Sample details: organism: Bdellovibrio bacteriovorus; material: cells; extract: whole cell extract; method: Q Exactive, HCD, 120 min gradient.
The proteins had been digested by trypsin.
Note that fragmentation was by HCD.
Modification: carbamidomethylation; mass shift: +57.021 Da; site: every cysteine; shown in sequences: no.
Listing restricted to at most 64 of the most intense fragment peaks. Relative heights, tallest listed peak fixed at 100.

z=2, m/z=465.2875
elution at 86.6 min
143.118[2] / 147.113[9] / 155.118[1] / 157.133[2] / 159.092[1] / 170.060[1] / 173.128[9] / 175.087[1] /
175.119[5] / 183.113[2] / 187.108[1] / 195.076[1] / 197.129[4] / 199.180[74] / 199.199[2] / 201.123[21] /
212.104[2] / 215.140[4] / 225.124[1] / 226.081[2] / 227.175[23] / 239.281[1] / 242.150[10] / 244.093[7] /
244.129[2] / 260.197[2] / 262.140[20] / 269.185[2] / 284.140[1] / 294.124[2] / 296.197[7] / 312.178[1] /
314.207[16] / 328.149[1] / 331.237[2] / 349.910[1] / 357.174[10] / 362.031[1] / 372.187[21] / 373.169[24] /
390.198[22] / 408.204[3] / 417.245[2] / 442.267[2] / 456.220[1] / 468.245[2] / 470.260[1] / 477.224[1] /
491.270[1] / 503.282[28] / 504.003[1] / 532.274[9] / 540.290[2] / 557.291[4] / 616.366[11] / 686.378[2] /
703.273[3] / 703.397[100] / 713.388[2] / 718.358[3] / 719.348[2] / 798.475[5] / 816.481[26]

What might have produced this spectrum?
ILSLIQDK
Probability correct: 99%

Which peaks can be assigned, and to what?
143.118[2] [?] / 147.113[9] [y1] / 155.118[1] [?] / 157.133[2] [?] / 159.092[1] [?] / 170.060[1] [?] / 173.128[9] [int. LS-CO] / 175.087[1] [?] /
175.119[5] [?] / 183.113[2] [int. LS-H2O] / 187.108[1] [?] / 195.076[1] [?] / 197.129[4] [?] / 199.180[74] [a2] / 199.199[2] [?] / 201.123[21] [int. LS] /
212.104[2] [?] / 215.140[4] [?] / 225.124[1] [?] / 226.081[2] [?] / 227.175[23] [b2] / 239.281[1] [?] / 242.150[10] [int. IQ] / 244.093[7] [int. QD] /
244.129[2] [y2-H2O] / 260.197[2] [?] / 262.140[20] [y2] / 269.185[2] [?] / 284.140[1] [?] / 294.124[2] [?] / 296.197[7] [b3-H2O] / 312.178[1] [?] /
314.207[16] [b3] / 328.149[1] [?] / 331.237[2] [?] / 349.910[1] [?] / 357.174[10] [int. IQD] / 362.031[1] [?] / 372.187[21] [y3-H2O] / 373.169[24] [y3-NH3] /
390.198[22] [y3] / 408.204[3] [?] / 417.245[2] [?] / 442.267[2] [int. SLIQ] / 456.220[1] [?] / 468.245[2] [?] / 470.260[1] [int. LIQD] / 477.224[1] [?] /
491.270[1] [?] / 503.282[28] [y4] / 504.003[1] [?] / 532.274[9] [?] / 540.290[2] [?] / 557.291[4] [?] / 616.366[11] [y5] / 686.378[2] [y6-NH3] /
703.273[3] [?] / 703.397[100] [y6] / 713.388[2] [?] / 718.358[3] [?] / 719.348[2] [?] / 798.475[5] [y7-H2O] / 816.481[26] [y7]

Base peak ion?
The ion y6 accounts for m/z 703.397: the last 6 residues (SLIQDK), charge 1+.

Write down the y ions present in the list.
y1, y2, y3, y4, y5, y6 and y7.

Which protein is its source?
Holliday junction branch migration complex subunit RuvB (ruvB, P61529, Bdellovibrio bacteriovorus), residues 265 to 272.

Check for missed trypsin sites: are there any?
It has none.